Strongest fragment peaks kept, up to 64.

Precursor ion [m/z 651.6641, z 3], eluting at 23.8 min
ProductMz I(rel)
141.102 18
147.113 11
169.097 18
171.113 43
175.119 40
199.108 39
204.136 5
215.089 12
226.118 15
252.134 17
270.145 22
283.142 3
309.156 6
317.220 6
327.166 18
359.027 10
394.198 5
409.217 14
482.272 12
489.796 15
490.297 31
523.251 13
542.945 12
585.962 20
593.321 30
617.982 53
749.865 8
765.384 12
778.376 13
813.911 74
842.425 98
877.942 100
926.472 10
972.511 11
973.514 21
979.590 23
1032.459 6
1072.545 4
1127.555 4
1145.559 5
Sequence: TPAGPGTADSQRPREDAVK
Reliability: 90%
Modified residues: none; Precursor error: -0.4 ppm; Matched intensity: 68%; Bond coverage: 8 of 18; Source protein: Protein TANC1 (Tanc1, Q0VGY8); Position in protein: 475-493; Taxon: Mus musculus; Neutral mass: 1951.970 Da; Order taken from the database: G6-D9, S10-D16, A17-V18
Fragment matches: 141.102: internal PA-CO, 147.113: y1, 169.097: internal PA, 171.113: a2, 199.108: b2, 226.118: internal PAG, 252.134: b3-H2O, 270.145: b3, 283.142: internal AGPG, 309.156: b4-H2O, 317.220: y3, 327.166: b4, 593.321: y10(2+), 617.982: y18(3+), 765.384: y14(2+), 813.911: y15(2+), 842.425: y16(2+), 877.942: y17(2+), 926.472: y18(2+)

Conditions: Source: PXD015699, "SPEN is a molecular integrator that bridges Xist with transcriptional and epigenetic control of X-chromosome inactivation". The sample was sourced from Mus musculus. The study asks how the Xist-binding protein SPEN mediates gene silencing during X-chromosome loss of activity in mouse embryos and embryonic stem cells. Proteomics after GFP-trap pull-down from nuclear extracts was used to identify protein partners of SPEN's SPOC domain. Proteolysis was carried out with trypsin. Tandem mass spectra were obtained on Q Exactive HF-X by means of HCD fragmentation.